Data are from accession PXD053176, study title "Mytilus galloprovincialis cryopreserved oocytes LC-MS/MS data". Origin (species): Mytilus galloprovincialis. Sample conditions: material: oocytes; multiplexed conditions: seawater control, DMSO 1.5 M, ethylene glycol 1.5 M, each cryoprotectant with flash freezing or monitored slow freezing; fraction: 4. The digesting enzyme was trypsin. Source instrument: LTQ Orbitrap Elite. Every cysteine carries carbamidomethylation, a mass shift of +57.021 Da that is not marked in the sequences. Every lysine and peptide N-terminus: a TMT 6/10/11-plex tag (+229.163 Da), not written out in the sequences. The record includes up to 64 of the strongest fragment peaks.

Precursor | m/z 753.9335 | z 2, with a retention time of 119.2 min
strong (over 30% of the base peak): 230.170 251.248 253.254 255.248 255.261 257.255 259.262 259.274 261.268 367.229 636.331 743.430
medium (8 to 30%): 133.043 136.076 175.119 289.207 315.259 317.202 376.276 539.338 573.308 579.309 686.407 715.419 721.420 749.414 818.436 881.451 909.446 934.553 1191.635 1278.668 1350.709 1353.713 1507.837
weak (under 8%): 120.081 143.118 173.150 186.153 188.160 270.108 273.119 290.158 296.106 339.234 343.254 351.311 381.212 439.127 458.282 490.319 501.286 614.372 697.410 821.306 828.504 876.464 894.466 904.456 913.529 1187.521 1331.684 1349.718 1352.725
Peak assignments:
- 376.276: y1
- 490.319: y2
- 934.553: y6
- 343.254: b1
- 458.282: b2
- 573.308: b3
- 904.456: b6
- 367.229: y4-NH3++
- 315.259: a1
- 876.464: a6
- 120.081: immonium F
- 230.170: cleaved tag
Candidates, best first:
1) IDDPSFINK - 90%
Mods: only the fixed ones; Precursor mass error: +1.9 ppm; Cleavages seen: 6 of 8; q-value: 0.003; Protein match: NADPH-ferrihemoprotein reductase (MGAL_10B064900, A0A8B6F0F2); Residues: 70-78